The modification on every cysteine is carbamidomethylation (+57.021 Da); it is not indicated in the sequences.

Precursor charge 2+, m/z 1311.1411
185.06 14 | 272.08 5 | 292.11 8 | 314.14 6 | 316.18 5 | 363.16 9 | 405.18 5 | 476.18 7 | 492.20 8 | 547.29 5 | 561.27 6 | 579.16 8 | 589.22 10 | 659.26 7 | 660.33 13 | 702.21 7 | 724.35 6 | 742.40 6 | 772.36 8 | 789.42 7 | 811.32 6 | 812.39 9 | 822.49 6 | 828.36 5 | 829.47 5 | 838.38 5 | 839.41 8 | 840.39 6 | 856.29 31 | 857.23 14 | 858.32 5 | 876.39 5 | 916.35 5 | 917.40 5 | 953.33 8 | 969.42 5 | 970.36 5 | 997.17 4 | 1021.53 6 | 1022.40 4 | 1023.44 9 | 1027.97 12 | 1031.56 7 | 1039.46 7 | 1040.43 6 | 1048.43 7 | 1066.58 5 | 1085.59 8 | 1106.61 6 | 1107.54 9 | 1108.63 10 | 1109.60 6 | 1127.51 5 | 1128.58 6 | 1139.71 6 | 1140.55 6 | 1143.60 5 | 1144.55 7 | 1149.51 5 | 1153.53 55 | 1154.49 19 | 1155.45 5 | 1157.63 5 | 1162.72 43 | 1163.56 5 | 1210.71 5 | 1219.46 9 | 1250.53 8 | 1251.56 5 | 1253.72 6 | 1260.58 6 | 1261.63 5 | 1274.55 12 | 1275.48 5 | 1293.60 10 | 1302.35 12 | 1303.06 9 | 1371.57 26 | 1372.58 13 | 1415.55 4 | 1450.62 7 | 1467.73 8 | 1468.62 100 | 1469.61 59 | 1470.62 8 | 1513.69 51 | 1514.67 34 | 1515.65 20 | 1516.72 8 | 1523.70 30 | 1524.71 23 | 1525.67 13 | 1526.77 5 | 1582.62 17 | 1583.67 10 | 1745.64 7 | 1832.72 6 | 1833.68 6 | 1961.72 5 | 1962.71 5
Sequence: LALPGHAESYNPPPEYLLSEEER[Label:13C(6)15N(4)]
Estimated confidence: 0.99
Formula: C111[13C]6H175N25[15N]4O39
Theoretical neutral mass: 2620.2685 Da
Matched intensity: 46%
Bond coverage: 14 of 22
Organism: Homo sapiens
Explained peaks:
185.06: y1 or b2
314.14: y2
561.27: a6
589.22: b6
659.26: y5
660.33: b7
772.36: y6
789.42: b8
876.39: b9
1021.53: b10-H2O
1039.46: b10
1048.43: y8
1085.59: y18^2+
1153.53: b11
1154.49: b11 iso1
1162.72: y20^2+
1219.46: y21^2+ or b22^2+
1250.53: b12
1251.56: b12 iso1
1274.55: y10
1275.48: y10 iso1
1302.35: precursor-H2O^2+
1303.06: precursor-NH3^2+
1371.57: y11
1372.58: y11 iso1
1450.62: y12-H2O
1468.62: y12
1469.61: y12 iso1
1582.62: y13
1583.67: y13 iso1

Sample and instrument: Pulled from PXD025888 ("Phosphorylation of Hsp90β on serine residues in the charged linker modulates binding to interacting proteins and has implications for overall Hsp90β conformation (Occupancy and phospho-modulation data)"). Sample source (organism): Homo sapiens. MS instrument: Orbitrap Fusion. MS2 resolution: low (0.5 m/z tolerance).